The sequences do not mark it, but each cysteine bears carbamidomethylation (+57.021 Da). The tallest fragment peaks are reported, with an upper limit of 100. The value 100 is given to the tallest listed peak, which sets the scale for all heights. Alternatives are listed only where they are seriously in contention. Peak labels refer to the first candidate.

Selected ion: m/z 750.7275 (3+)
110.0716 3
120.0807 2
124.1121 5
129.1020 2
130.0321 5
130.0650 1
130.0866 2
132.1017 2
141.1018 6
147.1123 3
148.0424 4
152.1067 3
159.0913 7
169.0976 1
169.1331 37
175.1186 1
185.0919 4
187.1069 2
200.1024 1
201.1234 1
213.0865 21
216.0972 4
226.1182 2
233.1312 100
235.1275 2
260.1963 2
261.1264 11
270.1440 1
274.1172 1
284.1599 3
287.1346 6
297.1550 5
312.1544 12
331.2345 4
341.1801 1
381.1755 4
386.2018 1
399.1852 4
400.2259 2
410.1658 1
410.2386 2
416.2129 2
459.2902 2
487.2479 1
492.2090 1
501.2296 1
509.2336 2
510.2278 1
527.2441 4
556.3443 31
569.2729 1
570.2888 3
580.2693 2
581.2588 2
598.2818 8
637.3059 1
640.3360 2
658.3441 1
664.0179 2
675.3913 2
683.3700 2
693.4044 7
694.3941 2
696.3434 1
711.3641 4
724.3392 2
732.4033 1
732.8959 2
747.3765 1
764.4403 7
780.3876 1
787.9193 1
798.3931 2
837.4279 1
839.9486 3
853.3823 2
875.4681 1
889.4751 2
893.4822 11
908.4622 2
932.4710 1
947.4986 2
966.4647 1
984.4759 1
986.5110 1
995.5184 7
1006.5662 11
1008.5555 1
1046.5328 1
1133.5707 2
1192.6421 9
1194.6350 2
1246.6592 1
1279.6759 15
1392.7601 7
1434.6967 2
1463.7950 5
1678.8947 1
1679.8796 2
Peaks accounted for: {"147.1123": "y1", "260.1963": "y2", "331.2345": "y3", "459.2902": "y4", "556.3443": "y5", "693.4044": "y6", "764.4403": "y7", "893.4822": "y8", "1006.5662": "y9", "1192.6421": "y10", "1279.6759": "y11", "640.3360": "y11^2+", "1392.7601": "y12", "1463.7950": "y13", "732.4033": "y13^2+", "1678.8947": "y15", "839.9486": "y15^2+", "889.4751": "y16^2+", "995.5184": "y18^2+", "664.0179": "y18^3+", "261.1264": "b2", "129.1020": "y1-18", "130.0866": "y1-17", "875.4681": "y8-18", "787.9193": "y14-17^2+", "986.5110": "y18-18^2+", "233.1312": "a2", "169.0976": "int VS-18", "185.0919": "int PD-28", "187.1069": "int VS", "200.1024": "int QA", "201.1234": "int LS", "213.0865": "int PD", "216.0972": "int SQ", "226.1182": "int PQ", "274.1172": "int SW", "287.1346": "int SQA", "297.1550": "int PQA", "312.1544": "int PDV", "386.2018": "int VSQA", "399.1852": "int PDVS", "410.2386": "int PQAL", "527.2441": "int PDVSQ", "598.2818": "int PDVSQA", "110.0716": "immonium H", "159.0913": "immonium W"}
Candidate peptides:
#1 M[Oxidation]IPDVSQALSWLEAHPQALK (prob. 0.99)
Calculated monoisotopic mass: 2249.1514 Da
Bond coverage: 16 of 19
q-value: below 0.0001
Precursor neutral mass: 2249.161 Da
Stretches of unproven order: M1-I2, P3-D4, S6-Q7

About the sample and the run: Protease: trypsin. Acquisition: HCD on Q Exactive.